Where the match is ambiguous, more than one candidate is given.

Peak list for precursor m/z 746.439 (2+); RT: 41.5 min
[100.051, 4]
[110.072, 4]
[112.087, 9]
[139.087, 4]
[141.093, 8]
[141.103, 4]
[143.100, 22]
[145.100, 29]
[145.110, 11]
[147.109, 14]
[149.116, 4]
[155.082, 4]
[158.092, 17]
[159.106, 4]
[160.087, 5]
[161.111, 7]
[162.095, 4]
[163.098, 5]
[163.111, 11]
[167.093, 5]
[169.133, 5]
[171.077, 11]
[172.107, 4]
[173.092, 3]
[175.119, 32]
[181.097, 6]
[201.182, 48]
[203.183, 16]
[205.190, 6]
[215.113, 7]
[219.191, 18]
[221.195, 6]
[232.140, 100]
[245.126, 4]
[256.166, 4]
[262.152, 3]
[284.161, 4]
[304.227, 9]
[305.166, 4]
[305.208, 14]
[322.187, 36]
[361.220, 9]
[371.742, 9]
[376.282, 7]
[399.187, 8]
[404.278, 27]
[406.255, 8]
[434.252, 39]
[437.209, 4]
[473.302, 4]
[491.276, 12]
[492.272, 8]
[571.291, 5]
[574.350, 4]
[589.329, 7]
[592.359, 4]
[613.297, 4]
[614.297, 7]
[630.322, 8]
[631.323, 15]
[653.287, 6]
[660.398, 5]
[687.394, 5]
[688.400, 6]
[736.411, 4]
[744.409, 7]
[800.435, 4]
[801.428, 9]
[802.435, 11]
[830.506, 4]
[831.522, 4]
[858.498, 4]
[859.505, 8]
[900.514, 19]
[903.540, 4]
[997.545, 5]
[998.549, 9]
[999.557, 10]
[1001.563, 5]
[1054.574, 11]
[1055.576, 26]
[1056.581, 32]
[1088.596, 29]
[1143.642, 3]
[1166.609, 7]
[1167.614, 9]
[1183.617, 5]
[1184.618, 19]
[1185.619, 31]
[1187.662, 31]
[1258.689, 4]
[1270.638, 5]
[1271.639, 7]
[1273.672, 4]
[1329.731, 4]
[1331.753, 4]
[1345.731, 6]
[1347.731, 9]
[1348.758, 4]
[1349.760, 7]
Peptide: (itraq8)-VSTPTLVEVSR
Confidence: very high
PTMs: an iTRAQ 8-plex tag on the N-terminus | Share of listed intensity explained: 18% | Precursor neutral mass: 1490.863 Da
Peak assignments:
| m/z | ion |
|---|---|
| 112.087 | Imm-R-NH3 |
| 158.092 | y(1)-NH3 |
| 175.119 | y(1) |
| 245.126 | y(2)-NH3 |
| 262.152 | y(2) |
| 361.220 | y(3) |
| 376.282 | a(1) |
| 404.278 | b(1) |
| 473.302 | b(2)-H2O |
| 492.272 | y(9)-H2O²⁺ |
| 574.350 | b(3)-H2O |
| 589.329 | y(5) |
| 592.359 | b(3) |
| 900.514 | y(8) |
| 903.540 | b(6) |
| 1001.563 | y(9) |
| 1088.596 | y(10) |

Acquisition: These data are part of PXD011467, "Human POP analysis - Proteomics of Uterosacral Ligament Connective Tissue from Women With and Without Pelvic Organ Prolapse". The sample was prepared from Homo sapiens. Conditions of this sample: material: uterosacral ligament connective tissue. Protein cleavage by trypsin. Note that the instrument was Q Exactive.